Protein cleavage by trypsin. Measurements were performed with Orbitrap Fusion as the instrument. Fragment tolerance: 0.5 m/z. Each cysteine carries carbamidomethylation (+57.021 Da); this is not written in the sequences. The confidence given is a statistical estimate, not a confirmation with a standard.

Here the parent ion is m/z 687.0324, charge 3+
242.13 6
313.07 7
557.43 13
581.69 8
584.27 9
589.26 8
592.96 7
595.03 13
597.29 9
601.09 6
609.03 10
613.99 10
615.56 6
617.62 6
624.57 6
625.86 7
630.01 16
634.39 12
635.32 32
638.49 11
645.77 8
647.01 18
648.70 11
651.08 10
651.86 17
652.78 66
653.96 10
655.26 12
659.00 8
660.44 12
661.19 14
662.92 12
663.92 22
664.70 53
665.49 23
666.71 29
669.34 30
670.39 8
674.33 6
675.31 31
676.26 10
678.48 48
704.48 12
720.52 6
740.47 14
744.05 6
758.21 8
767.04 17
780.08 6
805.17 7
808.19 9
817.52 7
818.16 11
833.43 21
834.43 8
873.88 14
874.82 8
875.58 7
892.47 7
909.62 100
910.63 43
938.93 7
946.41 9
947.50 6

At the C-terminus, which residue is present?
Lysine, symbol K.

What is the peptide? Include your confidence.
LQALTEEKEALEDSLLEK (prob. 0.99)

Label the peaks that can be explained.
{"y5": 589.26, "y6": 704.48, "y7": 833.43, "y8": 946.41, "y13++": 767.04, "y14++": 817.52, "y15++": 873.88, "y16++": 909.62, "b2": 242.13, "b3": 313.07, "b10++": 557.43, "b11++": 613.99, "b12++": 678.48, "b16++": 892.47, "y7 isotope": 834.43, "y8 isotope": 947.50}

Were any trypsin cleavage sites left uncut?
1 altogether: after K8.

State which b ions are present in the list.
b2, b3, b10, b11, b12 and b16.

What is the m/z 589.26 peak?
The peak at m/z 589.26 comes from y5, that is, the last 5 residues (SLLEK), charge 1+.